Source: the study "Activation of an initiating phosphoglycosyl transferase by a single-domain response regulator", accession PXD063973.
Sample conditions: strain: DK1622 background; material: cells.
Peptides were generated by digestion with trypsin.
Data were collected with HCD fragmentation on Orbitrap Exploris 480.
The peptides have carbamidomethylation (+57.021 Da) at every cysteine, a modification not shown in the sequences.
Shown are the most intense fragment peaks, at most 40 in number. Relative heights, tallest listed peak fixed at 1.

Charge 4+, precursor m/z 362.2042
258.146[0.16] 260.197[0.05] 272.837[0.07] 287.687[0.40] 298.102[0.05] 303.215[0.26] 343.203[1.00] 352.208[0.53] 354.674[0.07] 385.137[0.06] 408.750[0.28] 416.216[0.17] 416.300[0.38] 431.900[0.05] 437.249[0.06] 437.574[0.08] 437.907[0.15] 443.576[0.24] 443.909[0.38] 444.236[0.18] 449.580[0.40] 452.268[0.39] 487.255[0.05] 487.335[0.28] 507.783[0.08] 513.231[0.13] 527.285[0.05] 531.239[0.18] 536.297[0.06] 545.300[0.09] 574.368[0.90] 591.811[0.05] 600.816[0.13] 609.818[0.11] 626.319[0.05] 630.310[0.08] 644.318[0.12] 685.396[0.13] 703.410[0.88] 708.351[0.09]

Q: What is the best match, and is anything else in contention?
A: VKEGESIESALKR
Assignment confidence: firm

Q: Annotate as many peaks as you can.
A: internal KE at 258.146, y7+++ at 272.837, y5++ at 287.687, y2 at 303.215, y6-H2O++ at 343.203, y6++ at 352.208, y7++ at 408.750, y3 at 416.300, y12+++ at 449.580, y8++ at 452.268, y4 at 487.335, y9-H2O++ at 507.783, y10-H2O++ at 536.297, y10++ at 545.300, y5 at 574.368, y11-H2O++ at 600.816, y11++ at 609.818, b6 at 630.310, y6-H2O at 685.396, y6 at 703.410

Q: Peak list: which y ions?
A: y2, y3, y4, y5, y6, y7, y8, y10, y11 and y12.